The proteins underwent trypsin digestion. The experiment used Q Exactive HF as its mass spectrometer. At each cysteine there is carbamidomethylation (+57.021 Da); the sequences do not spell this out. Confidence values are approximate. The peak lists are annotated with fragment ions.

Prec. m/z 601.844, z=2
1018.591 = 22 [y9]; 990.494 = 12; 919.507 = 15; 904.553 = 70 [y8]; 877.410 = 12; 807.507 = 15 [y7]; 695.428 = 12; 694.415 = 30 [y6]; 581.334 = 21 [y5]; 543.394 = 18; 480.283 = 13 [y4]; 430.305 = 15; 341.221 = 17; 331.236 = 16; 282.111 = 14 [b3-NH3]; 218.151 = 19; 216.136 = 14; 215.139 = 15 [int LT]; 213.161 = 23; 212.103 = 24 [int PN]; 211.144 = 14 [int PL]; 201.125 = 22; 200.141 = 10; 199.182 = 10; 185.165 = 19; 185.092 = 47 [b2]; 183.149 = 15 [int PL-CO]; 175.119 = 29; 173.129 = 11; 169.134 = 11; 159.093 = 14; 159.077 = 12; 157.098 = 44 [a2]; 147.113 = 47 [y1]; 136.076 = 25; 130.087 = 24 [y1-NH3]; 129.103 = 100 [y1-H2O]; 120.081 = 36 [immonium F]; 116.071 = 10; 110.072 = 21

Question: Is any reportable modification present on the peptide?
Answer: Negative.

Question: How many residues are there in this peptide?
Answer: The peptide is 11 residues long.

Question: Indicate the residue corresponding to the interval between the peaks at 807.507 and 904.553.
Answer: They sit 97.046 apart, and that matches proline (P) (residue mass 97.053).

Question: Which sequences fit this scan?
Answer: {"SPNPLLTFSVK": "confident"}